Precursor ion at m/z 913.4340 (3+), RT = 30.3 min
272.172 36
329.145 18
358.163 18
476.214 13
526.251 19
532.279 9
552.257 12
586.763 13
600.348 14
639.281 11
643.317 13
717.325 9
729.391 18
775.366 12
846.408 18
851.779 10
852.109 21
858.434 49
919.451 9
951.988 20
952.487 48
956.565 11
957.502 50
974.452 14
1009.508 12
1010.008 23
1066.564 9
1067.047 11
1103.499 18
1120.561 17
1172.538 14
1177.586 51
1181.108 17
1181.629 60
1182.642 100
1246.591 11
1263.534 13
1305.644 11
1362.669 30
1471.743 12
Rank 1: TPSFVNEAQEC[Carbamidomethyl]LGGAGYVEETNLPR
Confidence: probable
Other candidates: n/a
Modified residues: carbamidomethylation on C11
Molecular formula: C117H180N32O42S
Monoisotopic mass: 2737.2654 Da
Error: +5.4 ppm
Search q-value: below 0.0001
Source protein: Acyl-CoA dehydrogenase (MXAN_7311, Q1CVZ9)
Location: 400-424
Species: Myxococcus xanthus
Precursor neutral mass: 2737.280 Da
Order not shown by the fragments: T1-V5, N6-E7, G14-A15, T21-L23, P24-R25
Marked peaks:
272.172 36 y2
329.145 18 internal-EAQ
358.163 18 internal-VEE
476.214 13 n/a
526.251 19 n/a
532.279 9 b5
552.257 12 n/a
586.763 13 n/a
600.348 14 y5
639.281 11 n/a
643.317 13 n/a
717.325 9 n/a
729.391 18 y6
775.366 12 b7
846.408 18 b8
851.779 10 n/a
852.109 21 n/a
858.434 49 y7
919.451 9 n/a
951.988 20 n/a
952.487 48 n/a
956.565 11 n/a
957.502 50 y8
974.452 14 b9
1009.508 12 n/a
1010.008 23 n/a
1066.564 9 n/a
1067.047 11 n/a
1103.499 18 b10
1120.561 17 y9
1172.538 14 n/a
1177.586 51 y10
1181.108 17 n/a
1181.629 60 n/a
1182.642 100 n/a
1246.591 11 n/a
1263.534 13 b11
1305.644 11 y12
1362.669 30 y13
1471.743 12 n/a

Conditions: The sample originates from Myxococcus xanthus DK 1622. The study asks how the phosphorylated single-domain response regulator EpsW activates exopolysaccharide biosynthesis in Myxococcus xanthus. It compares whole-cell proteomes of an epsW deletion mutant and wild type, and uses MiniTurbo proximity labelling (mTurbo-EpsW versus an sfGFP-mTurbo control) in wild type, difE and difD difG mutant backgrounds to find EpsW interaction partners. The sample: strain: DK1622 background; material: cells. Proteins were proteolysed with trypsin. Note that the data were acquired on Orbitrap Exploris 480 with HCD fragmentation.